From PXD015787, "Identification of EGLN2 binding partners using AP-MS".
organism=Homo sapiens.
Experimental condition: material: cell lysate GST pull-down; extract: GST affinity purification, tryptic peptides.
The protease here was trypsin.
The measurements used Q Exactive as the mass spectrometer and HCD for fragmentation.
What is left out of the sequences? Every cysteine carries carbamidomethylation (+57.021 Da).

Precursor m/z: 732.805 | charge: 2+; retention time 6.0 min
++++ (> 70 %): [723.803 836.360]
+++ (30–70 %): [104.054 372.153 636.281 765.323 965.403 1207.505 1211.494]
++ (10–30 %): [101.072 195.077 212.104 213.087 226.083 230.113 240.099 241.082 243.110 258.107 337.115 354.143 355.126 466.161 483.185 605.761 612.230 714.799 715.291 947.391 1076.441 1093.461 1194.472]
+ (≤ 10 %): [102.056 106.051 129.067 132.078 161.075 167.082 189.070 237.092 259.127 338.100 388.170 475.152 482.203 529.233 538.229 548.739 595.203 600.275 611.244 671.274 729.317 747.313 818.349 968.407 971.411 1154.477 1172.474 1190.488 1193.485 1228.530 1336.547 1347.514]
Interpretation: QENQEAEREGGMS
ID confidence: 99%
Not ruled out: none found
PTMs: none | Calculated monoisotopic mass: 1463.5947 Da | Bond coverage: 9 of 12 | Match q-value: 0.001 | Source protein: Prolyl hydroxylase EGLN2 (EGLN2, Q96KS0) | Location: 139-151 | Neutral mass: 1463.595 Da | Cleavage: one end was not made by the enzyme
Assigned peaks: 723.803 [prec-18(2+)]; 836.360 [y(8)]; 1207.505 [y(11)]; 965.403 [y(9)]; 636.281 [y(6)]; 765.323 [y(7)]; 104.054 [Imm-M]; 1211.494 [b(11)-17]; 372.153 [b(3)]; 355.126 [b(3)-17]; 241.082 [b(2)-17]; 240.099 [b(2)-18]; 230.113 [a(2)]; 258.107 [b(2)]; 1093.461 [y(10)]; 483.185 [b(4)-17]; 101.072 [a(1)]; 947.391 [y(9)-18]; 1076.441 [y(10)-17]; 354.143 [b(3)-18]; 605.761 [b(11)-18(2+)]; 612.230 [b(5)-17]; 243.110 [int NQ]; 237.092 [y(2)]; 106.051 [y(1)]; 1190.488 [y(11)-17]; 747.313 [y(7)-18]; 671.274 [b(12)-18(2+)]; 1336.547 [y(12)]; 482.203 [b(4)-18]; 102.056 [Imm-E]; 611.244 [b(5)-18]; 1228.530 [b(11)]; 538.229 [y(10)-18(2+)]; 1154.477 [b(10)-17]; 818.349 [y(8)-18]; 968.407 [b(8)-17]; 189.070 [int GM]; 548.739 [b(9)-18(2+)]; 161.075 [int GM-28]